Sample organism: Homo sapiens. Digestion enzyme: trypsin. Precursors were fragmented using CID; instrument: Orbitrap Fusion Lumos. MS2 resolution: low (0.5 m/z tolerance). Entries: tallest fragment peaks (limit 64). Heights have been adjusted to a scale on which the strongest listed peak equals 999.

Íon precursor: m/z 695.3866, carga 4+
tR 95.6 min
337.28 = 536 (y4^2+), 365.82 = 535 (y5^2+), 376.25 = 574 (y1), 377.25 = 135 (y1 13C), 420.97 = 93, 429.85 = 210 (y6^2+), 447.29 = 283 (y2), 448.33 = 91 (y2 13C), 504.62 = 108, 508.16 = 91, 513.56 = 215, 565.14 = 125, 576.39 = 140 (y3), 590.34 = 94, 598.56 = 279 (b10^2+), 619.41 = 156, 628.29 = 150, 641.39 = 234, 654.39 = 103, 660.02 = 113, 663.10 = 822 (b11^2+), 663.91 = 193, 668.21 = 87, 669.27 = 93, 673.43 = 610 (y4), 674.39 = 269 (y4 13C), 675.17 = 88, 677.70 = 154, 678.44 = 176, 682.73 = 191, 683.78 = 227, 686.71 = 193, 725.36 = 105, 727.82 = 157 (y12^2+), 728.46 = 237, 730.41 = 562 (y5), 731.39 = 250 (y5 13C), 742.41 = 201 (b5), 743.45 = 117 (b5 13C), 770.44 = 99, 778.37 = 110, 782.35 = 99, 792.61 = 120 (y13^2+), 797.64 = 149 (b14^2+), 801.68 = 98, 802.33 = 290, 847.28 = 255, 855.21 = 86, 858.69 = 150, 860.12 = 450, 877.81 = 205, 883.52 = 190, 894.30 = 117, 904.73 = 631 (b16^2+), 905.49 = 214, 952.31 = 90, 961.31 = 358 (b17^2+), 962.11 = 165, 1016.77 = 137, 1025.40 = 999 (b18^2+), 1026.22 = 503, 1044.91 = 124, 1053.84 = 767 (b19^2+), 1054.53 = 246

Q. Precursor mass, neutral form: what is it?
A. From (m/z − 1.00728) × 4 we get 2777.517 Da.

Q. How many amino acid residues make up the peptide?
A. Number of residues: 23.

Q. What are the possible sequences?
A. IK[TMT6plex]GDVPSVGLEGPDVDLQGPEAK[TMT6plex] (confidence 99%)

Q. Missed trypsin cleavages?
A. 1 skipped, after K2.

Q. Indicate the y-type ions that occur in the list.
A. y1, y2, y3, y4, y5, y6, y12 and y13.

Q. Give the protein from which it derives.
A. Neuroblast differentiation-associated protein AHNAK (AHNAK, Q09666), residues 5208 to 5230.